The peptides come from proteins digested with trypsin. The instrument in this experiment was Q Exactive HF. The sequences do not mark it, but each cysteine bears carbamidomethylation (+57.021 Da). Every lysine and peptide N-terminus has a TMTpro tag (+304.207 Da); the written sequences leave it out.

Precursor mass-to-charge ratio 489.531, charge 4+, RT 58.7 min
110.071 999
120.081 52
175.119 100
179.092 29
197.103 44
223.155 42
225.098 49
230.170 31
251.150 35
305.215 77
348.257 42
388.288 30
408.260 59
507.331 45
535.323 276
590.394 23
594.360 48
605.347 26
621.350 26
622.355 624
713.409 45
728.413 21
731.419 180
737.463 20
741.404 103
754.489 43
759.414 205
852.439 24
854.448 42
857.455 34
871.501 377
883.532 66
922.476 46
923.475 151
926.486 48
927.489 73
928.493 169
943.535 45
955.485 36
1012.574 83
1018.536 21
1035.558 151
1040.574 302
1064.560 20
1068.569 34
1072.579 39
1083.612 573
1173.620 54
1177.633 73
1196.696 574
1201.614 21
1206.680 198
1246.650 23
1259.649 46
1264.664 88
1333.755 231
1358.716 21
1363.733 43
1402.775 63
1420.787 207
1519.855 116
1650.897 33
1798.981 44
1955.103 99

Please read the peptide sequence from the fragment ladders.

The precursor appears at m/z 489.531 with charge 4+; its neutral mass is 1954.095 Da.

y ions, from the C-terminus, starting at water plus a proton (19.018):
y1 175.119: +156.101 = R
y3 754.489: +579.370 = a mass that would fit F + K(+304.21)
y4 883.532: +129.043 = E
y5 1012.574: +129.042 = E
y6 1083.612: +71.038 = A
y7 1196.696: +113.084 = L/I
y8 1333.755: +137.059 = H
y9 1420.787: +87.032 = S
y10 1519.855: +99.068 = V
What is left from the last y ion to MH+: 435.25 = M with the terminal +304.21

Reading the b ions from the N-terminus, with a proton (1.007) as the start:
b2 535.323: +534.316 = a mass that would fit E + T, or M + V, after taking off the terminal +304.21
b3 622.355: +87.032 = S
b4 759.414: +137.059 = H
b6 943.535: +184.121 = a mass that would fit A + L/I
b7 1072.579: +129.044 = E
b8 1201.614: +129.035 = E
Taking water and the last b ion from MH+ leaves 735.48 = an unassigned stretch

Result: MVSHLAEE{579.370}R, incomplete where a mass is shown. Each L may be isoleucine.

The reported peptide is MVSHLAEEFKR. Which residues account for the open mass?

579.370: FK(+304.21), 579.371 by calculation
Peptide mass: 1954.096 Da (calculated).

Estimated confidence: 0.99
Peak assignments:
110.071,immonium H
622.355,b(3)
1196.696,y(7)
1083.612,y(6)
535.323,b(2)
1333.755,y(8)
1420.787,y(9)
759.414,b(4)
731.419,a(4)
1519.855,y(10)
741.404,b(4)-H2O
175.119,y(1)
1955.103,parent
1012.574,y(5)
305.215,tag ion
883.532,y(4)
1402.775,y(9)-H2O
408.260,a(1)
1173.620,a(8)
120.081,immonium F
225.098,internal-SH
594.360,a(3)
943.535,b(6)
507.331,a(2)
197.103,internal-SH-CO
754.489,y(3)
223.155,internal-HL-CO
1072.579,b(7)
251.150,internal-HL
590.394,y(2)-NH3
1201.614,b(8)
737.463,y(3)-NH3